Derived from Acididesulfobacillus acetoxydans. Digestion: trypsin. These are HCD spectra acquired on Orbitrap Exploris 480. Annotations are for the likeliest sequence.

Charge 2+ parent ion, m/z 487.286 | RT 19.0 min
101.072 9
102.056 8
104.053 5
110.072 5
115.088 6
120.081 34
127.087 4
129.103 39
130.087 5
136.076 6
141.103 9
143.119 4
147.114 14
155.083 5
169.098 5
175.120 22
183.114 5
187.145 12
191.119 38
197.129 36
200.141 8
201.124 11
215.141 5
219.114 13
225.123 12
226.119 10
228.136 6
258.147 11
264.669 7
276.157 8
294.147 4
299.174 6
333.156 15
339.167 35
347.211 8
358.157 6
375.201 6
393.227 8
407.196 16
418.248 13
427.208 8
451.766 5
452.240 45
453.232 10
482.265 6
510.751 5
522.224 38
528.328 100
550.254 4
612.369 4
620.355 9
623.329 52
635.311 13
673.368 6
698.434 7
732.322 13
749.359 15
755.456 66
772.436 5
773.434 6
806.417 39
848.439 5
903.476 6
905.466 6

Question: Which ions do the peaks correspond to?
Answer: 175.120 is y1 +R, 528.328 is y5, 264.669 is y5(2+), 698.434 is y7 +GI, 755.456 is y8 +G, 451.766 is y9(2+) +F, 219.114 is b2 +AF, 333.156 is b4 +GG, 191.119 is a2, 226.119 is int PAG, 228.136 is int GGI, 375.201 is int FGGI, 120.081 is immonium F

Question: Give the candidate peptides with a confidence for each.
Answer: AFGGIPAGKR [firm, 99%]

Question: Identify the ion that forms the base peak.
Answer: m/z 528.328 is y5: the last 5 residues (PAGKR), charge 1+.

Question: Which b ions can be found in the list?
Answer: b2 and b4.

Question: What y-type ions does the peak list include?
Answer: y1, y5, y7, y8 and y9.

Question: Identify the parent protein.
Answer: CO-methylating acetyl-CoA synthase (DEACI_1304, A0A8S0WGF2), residues 225 to 234.